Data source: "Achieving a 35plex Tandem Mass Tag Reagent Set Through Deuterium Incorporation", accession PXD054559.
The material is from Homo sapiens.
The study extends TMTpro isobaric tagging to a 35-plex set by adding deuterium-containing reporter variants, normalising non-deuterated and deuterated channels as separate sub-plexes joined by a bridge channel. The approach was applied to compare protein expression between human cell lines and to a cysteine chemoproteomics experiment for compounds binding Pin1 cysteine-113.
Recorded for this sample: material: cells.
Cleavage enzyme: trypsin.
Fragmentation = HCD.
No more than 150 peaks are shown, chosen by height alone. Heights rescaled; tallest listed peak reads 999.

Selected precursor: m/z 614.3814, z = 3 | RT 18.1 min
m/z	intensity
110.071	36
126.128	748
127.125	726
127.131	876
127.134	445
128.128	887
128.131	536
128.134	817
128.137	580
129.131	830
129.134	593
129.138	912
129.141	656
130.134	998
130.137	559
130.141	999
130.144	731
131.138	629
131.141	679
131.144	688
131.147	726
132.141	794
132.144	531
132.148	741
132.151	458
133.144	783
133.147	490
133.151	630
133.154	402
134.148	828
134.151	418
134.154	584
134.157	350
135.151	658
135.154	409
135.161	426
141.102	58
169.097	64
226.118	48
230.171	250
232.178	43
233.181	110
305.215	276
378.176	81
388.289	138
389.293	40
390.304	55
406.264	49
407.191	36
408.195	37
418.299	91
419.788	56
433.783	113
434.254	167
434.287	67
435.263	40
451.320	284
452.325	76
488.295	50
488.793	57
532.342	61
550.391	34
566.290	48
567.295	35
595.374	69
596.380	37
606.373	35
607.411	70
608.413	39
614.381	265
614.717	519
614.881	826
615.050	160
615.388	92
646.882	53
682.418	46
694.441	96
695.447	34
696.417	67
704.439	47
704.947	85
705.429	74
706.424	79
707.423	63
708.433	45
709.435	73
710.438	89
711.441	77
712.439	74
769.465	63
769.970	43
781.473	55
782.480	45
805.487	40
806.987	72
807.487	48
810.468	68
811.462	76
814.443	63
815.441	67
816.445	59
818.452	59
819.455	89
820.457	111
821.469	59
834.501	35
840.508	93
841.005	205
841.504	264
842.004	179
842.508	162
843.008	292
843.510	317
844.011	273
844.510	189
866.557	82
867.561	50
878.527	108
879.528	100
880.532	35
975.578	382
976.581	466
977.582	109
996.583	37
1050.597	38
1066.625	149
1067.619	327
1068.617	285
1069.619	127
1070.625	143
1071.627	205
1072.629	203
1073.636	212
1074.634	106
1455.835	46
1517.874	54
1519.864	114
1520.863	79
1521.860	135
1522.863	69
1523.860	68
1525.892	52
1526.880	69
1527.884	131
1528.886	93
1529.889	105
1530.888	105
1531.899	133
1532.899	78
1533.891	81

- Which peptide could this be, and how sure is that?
  [TMTpro]-EK[TMTpro]PPSSGVK[TMTpro] - 0.99

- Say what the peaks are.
  - 126.128: reporter ion
- 127.125: reporter ion
- 127.131: reporter ion
- 127.134: reporter ion
- 128.128: reporter ion
- 128.131: reporter ion
- 128.134: reporter ion
- 128.137: reporter ion
- 129.131: reporter ion
- 129.134: reporter ion
- 129.138: reporter ion
- 129.141: reporter ion
- 130.134: reporter ion
- 130.137: reporter ion
- 130.141: reporter ion
- 130.144: reporter ion
- 131.138: reporter ion
- 131.141: reporter ion
- 131.144: reporter ion
- 131.147: reporter ion
- 132.141: reporter ion
- 132.144: reporter ion
- 132.148: reporter ion
- 132.151: reporter ion
- 133.144: reporter ion
- 133.147: reporter ion
- 133.151: reporter ion
- 133.154: reporter ion
- 134.148: reporter ion
- 134.151: reporter ion
- 134.154: reporter ion
- 134.157: reporter ion
- 135.151: reporter ion
- 135.154: reporter ion
- 135.161: reporter ion
- 305.215: cleaved tag
- 406.264: a1
- 433.783: b2^2
- 434.254: b1
- 434.287: b2^2+i
- 451.320: y1
- 452.325: y1+i
- 488.295: y7^2
- 488.793: y7^2+i
- 550.391: y2
- 607.411: y3
- 608.413: y3+i
- 614.381: prec^3
- 614.717: prec^3+i
- 615.050: prec^3+2i
- 615.388: prec^3+3i
- 694.441: y4
- 695.447: y4+i
- 704.439: y8^2
- 781.473: y5
- 782.480: y5+i
- 866.557: b2
- 867.561: b2+i
- 878.527: y6
- 879.528: y6+i
- 880.532: y6+2i
- 975.578: y7
- 976.581: y7+i
- 977.582: y7+2i

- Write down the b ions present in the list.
  b1 and b2.